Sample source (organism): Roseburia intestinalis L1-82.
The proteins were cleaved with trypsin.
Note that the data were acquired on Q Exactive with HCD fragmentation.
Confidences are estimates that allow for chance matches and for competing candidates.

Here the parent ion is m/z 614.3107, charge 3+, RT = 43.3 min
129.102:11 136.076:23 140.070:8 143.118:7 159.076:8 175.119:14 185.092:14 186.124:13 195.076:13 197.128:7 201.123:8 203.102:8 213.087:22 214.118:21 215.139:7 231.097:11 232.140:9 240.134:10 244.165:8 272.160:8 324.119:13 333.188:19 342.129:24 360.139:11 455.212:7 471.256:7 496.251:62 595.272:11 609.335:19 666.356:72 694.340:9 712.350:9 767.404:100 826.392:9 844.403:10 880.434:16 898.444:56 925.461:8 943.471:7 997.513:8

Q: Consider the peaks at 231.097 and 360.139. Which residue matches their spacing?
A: It works out to 129.042, which fits glutamate (E) (residue mass 129.043).

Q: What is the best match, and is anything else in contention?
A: ETELGTVNVMTGIYTGR (prob. 99%)

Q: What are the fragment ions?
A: 175.12 -> y1, 232.14 -> y2, 333.19 -> y3, 496.25 -> y4, 609.34 -> y5, 666.36 -> y6, 767.40 -> y7, 898.44 -> y8, 997.51 -> y9, 231.10 -> b2, 360.14 -> b3, 844.40 -> b8, 943.47 -> b9, 880.43 -> y8-H2O, 213.09 -> b2-H2O, 342.13 -> b3-H2O, 455.21 -> b4-H2O, 712.35 -> b7-H2O, 826.39 -> b8-H2O, 925.46 -> b9-H2O, 203.10 -> a2, 159.08 -> int(GT), 186.12 -> int(VN-CO), 201.12 -> int(TV), 214.12 -> int(VN), 272.16 -> int(LGT), 136.08 -> Imm-Y

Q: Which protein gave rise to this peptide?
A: Phosphoenolpyruvate carboxykinase (ATP) (pckA, C7GDF5), residues 43 to 59.

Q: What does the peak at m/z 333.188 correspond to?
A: The annotation at m/z 333.188 is y3, which stands for the last 3 residues (TGR), charge 1+.

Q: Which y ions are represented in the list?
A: y1, y2, y3, y4, y5, y6, y7, y8 and y9.